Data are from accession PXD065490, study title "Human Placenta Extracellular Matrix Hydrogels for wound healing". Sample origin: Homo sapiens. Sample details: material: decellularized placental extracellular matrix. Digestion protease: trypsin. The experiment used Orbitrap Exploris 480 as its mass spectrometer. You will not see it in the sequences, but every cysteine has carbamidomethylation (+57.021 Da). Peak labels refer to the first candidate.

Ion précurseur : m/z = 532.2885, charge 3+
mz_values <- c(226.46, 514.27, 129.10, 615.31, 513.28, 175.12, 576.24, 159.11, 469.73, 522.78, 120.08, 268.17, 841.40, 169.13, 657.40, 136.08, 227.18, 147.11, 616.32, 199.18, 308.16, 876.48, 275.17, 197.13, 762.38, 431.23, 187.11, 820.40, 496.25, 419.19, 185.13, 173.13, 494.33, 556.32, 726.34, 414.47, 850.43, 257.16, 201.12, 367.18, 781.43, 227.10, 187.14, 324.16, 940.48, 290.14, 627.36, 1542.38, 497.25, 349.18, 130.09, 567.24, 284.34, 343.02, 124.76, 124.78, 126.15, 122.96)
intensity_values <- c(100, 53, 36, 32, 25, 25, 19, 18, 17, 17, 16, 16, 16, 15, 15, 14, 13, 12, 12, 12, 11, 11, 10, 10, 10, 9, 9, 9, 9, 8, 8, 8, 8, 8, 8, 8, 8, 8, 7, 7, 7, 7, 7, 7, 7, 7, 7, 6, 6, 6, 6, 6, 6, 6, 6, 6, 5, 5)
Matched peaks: 136.08 is imm(Y), 175.12 is y1, 199.18 is a2, 227.18 is b2, 268.17 is int(PVA), 290.14 is y2, 308.16 is y5^2, 324.16 is int(PPE), 419.19 is y3, 431.23 is int(YPVA), 469.73 is y8^2, 496.25 is y9-H2O^2, 615.31 is y5, 657.40 is b6, 726.34 is y6-H2O, 841.40 is y7
Proposed sequence: LLYPVAPPEPVEDR
Confidence: 99%
Chemical formula: C74H115N17O22 | Share of listed intensity explained: 28% | Cleavages seen: 7 of 13 | Protein match: Ras GTPase-activating protein 1 (RASA1, P20936) | Protein positions: 268-281 | Neutral mass: 1593.844 Da